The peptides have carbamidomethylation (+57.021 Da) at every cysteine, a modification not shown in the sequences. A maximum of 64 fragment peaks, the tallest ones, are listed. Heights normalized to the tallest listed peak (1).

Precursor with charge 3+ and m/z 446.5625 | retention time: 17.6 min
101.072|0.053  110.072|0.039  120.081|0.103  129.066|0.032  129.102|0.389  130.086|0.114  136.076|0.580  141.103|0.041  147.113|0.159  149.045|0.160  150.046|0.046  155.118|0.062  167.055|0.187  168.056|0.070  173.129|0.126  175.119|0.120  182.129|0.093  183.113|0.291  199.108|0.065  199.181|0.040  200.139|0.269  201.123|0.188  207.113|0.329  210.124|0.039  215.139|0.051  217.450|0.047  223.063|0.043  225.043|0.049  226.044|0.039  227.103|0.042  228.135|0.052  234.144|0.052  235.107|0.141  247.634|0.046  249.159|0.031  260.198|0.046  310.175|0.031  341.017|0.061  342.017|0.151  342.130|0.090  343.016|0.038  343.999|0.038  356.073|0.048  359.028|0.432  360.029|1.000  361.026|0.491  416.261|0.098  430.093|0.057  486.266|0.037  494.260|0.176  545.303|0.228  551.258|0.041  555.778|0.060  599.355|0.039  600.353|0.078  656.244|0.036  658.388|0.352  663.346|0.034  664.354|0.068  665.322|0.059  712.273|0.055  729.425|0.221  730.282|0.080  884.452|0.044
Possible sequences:
#1 QVPEDFKPYSK, very strong, 99%
Elemental formula: C62H92N14O19 | Share of listed intensity explained: 27% | Bonds covered: 6 of 10 | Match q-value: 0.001 | From protein: Small ribosomal subunit protein uS15 N-terminal domain-containing protein (H312_01865, A0A059F083) | Position in protein: 134-144 | Organism: Anncaliia algerae | Neutral mass: 1336.666 Da | Residues whose order the peaks leave open: Q1-V2, P3-E4, D5-K7
Ion assignments: 101.072 [a1], 120.081 [F immonium], 129.102 [y1-H2O], 130.086 [y1-NH3], 136.076 [Y immonium], 147.113 [y1], 199.108 [y3(2+)], 200.139 [a2], 210.124 [b2-H2O], 228.135 [b2], 234.144 [y2], 247.634 [y4(2+)], 342.130 [int PED], 494.260 [y4], 555.778 [y9(2+)], 884.452 [y7]

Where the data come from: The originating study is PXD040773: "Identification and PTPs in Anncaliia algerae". Species of origin: Anncaliia algerae. The sample: material: purified polar tubes from germinated spores; extract: 2.5% SDS extract. Enzyme: trypsin. Measured on Q Exactive HF (HCD).